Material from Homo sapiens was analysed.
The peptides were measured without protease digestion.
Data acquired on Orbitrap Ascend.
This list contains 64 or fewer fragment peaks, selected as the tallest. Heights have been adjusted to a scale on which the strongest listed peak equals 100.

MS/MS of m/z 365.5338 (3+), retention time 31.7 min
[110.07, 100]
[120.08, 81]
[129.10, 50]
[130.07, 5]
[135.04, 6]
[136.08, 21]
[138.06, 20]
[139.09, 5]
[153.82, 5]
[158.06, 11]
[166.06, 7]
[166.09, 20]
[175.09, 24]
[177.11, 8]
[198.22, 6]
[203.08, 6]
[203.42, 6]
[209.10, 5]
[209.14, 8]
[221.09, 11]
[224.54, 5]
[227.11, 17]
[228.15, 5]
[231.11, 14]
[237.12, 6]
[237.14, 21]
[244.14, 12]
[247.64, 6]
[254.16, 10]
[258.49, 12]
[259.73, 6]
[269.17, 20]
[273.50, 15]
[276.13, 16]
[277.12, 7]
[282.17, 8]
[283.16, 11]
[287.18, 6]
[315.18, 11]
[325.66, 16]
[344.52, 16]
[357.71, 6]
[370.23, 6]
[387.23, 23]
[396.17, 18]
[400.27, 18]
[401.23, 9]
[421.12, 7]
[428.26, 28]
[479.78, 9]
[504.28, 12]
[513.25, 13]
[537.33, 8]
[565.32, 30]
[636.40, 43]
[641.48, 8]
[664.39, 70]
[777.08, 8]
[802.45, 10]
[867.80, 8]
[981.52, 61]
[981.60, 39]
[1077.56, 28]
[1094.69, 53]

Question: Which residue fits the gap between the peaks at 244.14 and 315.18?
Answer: The spacing comes out at 71.04. That corresponds to alanine (A), residue mass 71.04.

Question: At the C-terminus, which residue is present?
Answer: Phenylalanine (F).

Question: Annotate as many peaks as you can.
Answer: y1 +F (166.09), y8²⁺ (504.28), b2 +SR (244.14), b3 +A (315.18), b4 +I (428.26), b5 +H (565.32), b5²⁺ (283.16), b6 +V (664.39), b7²⁺ +H (401.23), y2-H2O (276.13), y2-NH3 (277.12), y4-NH3 (513.25), y5-NH3²⁺ (325.66), b2-NH3 (227.11), a3 (287.18), a4 (400.27), a5 (537.33), a6 (636.40), H immonium (110.07), F immonium (120.08)

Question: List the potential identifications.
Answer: SRAIHVHQF
ID confidence: almost certain, 99%

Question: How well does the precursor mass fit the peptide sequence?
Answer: Taking 365.5333 as the calculated m/z, the error equals +1.3 ppm.

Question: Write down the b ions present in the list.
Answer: b2, b3, b4, b5, b6 and b7.